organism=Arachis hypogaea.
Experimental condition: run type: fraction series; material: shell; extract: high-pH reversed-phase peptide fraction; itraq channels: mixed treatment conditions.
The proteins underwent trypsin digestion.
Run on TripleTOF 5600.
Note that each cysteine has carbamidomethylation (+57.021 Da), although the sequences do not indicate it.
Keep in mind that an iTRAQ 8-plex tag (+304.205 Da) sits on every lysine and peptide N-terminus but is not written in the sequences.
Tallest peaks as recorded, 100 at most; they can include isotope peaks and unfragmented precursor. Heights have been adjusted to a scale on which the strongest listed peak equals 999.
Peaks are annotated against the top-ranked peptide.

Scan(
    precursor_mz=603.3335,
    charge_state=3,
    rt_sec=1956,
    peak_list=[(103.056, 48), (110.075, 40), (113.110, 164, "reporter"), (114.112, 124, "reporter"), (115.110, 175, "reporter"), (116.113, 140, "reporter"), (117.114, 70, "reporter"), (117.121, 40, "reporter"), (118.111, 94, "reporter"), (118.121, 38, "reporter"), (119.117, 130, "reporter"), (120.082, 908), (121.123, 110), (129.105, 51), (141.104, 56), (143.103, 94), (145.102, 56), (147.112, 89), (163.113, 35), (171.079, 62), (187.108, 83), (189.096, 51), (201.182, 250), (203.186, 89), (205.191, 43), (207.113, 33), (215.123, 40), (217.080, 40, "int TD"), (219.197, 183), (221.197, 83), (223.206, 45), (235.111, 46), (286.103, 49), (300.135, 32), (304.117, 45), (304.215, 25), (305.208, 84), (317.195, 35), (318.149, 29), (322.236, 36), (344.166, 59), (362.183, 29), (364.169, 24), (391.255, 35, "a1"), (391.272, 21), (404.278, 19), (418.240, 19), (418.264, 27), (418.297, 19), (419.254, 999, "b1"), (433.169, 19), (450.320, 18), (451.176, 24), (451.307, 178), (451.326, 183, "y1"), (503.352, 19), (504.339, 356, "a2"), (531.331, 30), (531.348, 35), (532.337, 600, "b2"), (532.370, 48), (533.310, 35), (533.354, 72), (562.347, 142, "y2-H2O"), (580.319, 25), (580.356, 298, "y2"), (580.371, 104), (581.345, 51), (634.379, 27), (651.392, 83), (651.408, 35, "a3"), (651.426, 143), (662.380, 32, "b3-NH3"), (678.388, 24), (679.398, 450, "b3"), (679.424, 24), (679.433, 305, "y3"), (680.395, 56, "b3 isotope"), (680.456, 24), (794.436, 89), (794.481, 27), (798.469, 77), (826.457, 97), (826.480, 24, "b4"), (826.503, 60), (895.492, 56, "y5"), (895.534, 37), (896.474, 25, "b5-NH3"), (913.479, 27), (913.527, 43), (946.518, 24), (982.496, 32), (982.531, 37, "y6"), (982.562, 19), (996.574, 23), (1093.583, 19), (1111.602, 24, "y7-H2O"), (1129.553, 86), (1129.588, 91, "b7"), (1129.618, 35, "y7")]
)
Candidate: NLFFSTDVEK (99%)
Mods: only the fixed ones
Elemental formula: C69[13C]14H130N18[15N]2O24
Calculated mass: 1806.9977 Da
Precursor mass error: -10.5 ppm
Matched intensity: 51%
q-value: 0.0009
Observed mass: 1806.979 Da